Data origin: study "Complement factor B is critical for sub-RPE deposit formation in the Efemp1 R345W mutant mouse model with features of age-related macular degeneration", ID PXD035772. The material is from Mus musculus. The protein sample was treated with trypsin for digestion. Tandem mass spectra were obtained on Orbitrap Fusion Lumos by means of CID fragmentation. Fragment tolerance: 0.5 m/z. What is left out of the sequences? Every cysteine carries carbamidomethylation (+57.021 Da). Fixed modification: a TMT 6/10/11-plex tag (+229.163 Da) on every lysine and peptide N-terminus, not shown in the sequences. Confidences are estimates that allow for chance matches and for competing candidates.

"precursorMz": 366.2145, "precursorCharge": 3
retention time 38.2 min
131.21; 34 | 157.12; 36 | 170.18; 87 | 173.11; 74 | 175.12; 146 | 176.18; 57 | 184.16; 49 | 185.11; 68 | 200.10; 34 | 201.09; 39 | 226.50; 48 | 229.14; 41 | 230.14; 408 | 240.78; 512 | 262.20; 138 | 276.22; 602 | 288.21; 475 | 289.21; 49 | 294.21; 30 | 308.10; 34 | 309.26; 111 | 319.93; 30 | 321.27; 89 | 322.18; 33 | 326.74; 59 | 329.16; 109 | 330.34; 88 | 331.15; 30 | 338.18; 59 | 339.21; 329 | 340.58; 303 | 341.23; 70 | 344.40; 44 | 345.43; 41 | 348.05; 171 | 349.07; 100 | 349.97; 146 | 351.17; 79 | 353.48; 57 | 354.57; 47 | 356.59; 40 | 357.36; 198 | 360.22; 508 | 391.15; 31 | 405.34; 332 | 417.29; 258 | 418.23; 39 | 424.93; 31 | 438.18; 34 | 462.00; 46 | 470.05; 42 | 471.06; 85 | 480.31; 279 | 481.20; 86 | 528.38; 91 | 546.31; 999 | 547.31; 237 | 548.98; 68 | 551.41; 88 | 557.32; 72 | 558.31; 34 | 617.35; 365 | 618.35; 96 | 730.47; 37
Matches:
1) HIAEELR, probability 50%
2) HLAEELR, probability 50%
I/L variants: identical fragment masses.
Observed mass: 1095.622 Da
Fragment ions (best match):
175.12 y1
288.21 y2
417.29 y3
546.31 y4
617.35 y5
309.26 y5^2
730.47 y6
184.16 b1^2
480.31 b2
240.78 b2^2
551.41 b3
276.22 b3^2
340.58 b4^2
405.34 b5^2
157.12 y1-H2O
339.21 a1
360.22 p-H2O^3
418.23 y3 M+1
481.20 b2 M+1
547.31 y4 M+1
618.35 y5 M+1